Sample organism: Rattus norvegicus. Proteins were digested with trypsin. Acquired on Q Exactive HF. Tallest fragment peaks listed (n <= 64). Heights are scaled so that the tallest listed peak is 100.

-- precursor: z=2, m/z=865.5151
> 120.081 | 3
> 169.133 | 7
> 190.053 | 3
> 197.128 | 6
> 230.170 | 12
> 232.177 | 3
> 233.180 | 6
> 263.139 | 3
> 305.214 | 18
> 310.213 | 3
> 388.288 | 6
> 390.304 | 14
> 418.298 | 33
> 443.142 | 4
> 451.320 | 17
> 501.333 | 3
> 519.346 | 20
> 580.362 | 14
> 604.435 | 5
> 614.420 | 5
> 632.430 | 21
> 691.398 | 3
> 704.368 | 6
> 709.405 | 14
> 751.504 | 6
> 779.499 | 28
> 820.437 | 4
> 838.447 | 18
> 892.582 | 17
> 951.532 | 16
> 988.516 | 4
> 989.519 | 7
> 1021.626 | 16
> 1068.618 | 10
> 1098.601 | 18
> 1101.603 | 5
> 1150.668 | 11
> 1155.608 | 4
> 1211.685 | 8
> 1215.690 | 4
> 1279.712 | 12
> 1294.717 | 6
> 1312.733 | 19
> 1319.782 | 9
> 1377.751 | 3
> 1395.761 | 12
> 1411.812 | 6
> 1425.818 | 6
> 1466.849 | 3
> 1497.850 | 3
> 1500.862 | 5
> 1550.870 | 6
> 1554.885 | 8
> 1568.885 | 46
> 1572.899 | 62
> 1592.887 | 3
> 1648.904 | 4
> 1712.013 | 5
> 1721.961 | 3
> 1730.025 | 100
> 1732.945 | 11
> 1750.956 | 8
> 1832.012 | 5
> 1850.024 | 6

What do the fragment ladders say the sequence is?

Neutral precursor mass: 1729.016 Da, from m/z 865.5151 at charge 2+.

The y series goes from the C-terminus, and its starting value is water plus a proton (19.018):
y1 451.320: +432.302 = K(+304.21)
y2 580.362: +129.042 = E
y3 709.405: +129.043 = E
y4 838.447: +129.042 = E
y5 951.532: +113.085 = L/I
y6 1098.601: +147.069 = F
y7 1211.685: +113.084 = L/I
y8 1312.733: +101.048 = T
From the last y ion to the whole peptide (MH+): 417.29 = L/I with the terminal +304.21

In the b series, reading runs from the N-terminus and begins at a proton (1.007):
b1 418.298: +417.291 = L/I with the terminal +304.21
b2 519.346: +101.048 = T
b3 632.430: +113.084 = L/I
b4 779.499: +147.069 = F
b5 892.582: +113.083 = L/I
b6 1021.626: +129.044 = E
b7 1150.668: +129.042 = E
b8 1279.712: +129.044 = E
The last b ion falls 432.30 short of MH+ minus water, which corresponds to K(+304.21)

Matched peptide: (tmtpro)-ITLFLEEEK(tmtpro). Calculated mass: 1729.016 Da. Telling L from I takes more than these masses.

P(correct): 99%
Marked peaks: 120.081 [Imm-F], 305.214 [whole tag], 390.304 [a(1)+], 418.298 [b(1)+], 451.320 [y(1)+], 501.333 [b(2)-H2O+], 519.346 [b(2)+], 580.362 [y(2)+], 604.435 [a(3)+], 614.420 [b(3)-H2O+], 632.430 [b(3)+], 691.398 [y(3)-H2O+], 709.405 [y(3)+], 751.504 [a(4)+], 779.499 [b(4)+], 820.437 [y(4)-H2O+], 838.447 [y(4)+], 892.582 [b(5)+], 951.532 [y(5)+], 1021.626 [b(6)+], 1098.601 [y(6)+], 1150.668 [b(7)+], 1211.685 [y(7)+], 1279.712 [b(8)+], 1294.717 [y(8)-H2O+], 1312.733 [y(8)+], 1730.025 [parent+]